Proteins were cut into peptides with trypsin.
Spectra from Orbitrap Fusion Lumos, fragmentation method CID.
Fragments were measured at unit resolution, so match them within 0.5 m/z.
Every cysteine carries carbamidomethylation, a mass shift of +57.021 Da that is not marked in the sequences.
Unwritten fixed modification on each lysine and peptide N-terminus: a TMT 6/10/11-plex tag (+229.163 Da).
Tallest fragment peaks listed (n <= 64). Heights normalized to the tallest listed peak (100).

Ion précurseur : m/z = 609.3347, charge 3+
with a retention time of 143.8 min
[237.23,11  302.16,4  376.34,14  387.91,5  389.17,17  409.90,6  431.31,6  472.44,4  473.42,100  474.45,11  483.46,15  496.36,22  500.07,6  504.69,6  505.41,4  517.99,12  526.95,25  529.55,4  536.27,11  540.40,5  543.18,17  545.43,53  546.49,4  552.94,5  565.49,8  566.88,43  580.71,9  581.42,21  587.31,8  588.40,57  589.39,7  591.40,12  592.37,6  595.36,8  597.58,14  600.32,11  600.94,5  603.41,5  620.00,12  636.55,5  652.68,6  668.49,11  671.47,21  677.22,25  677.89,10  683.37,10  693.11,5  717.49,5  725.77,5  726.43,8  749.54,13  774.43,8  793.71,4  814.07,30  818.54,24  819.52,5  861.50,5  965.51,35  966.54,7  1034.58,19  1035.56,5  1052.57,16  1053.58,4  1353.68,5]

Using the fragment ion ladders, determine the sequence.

The precursor at m/z 609.3347 with charge 3+ has a neutral mass of 1824.982 Da.

y ladder, read from the C-terminal end, beginning with water plus a proton (19.018):
y1 376.34: +357.32 = K(+229.16)
y2 473.42: +97.08 = P
y3 588.40: +114.98 = D
y4 774.43: +186.03 = W
y5 861.50: +87.07 = S
Final y -> MH+: 964.49 = residues not identified by this step

Here is the b series, read from the N-terminus and starting from a proton (1.007):
b? 671.47: +670.46 = residues not identified by this step
b? 818.54: +147.07 = F
b? 965.51: +146.97 = F
b? 1052.57: +87.06 = S
b? 1353.68: +301.11 = tentatively D + W, order unknown
Step from the final b ion to the whole peptide (MH+ - H2O): 454.30 = tentatively K(+229.16) + P, order unknown

What the steps support is [670.46]FFSWDPK; they leave the rest open.

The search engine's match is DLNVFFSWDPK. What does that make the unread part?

670.46: (+229.16)-DLNV, 670.385 by calculation
Its calculated mass is 1824.982 Da, and the precursor gives 1824.982.

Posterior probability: 0.99
What each peak is: 237.23 (y2++); 376.34 (y1); 387.91 (y4++); 409.90 (b5++); 431.31 (y5++); 473.42 (y2); 474.45 (y2 isotope); 483.46 (b6++); 504.69 (y6++); 517.99 (b7-H2O++); 526.95 (b7++); 588.40 (y3); 589.39 (y3 isotope); 603.41 (precursor-H2O+++); 620.00 (b8++); 668.49 (b9-H2O++); 671.47 (b4); 677.22 (b9++); 774.43 (y4); 818.54 (b5); 819.52 (b5 isotope); 861.50 (y5); 965.51 (b6); 966.54 (b6 isotope); 1034.58 (b7-H2O); 1052.57 (b7); 1053.58 (b7 isotope); 1353.68 (b9)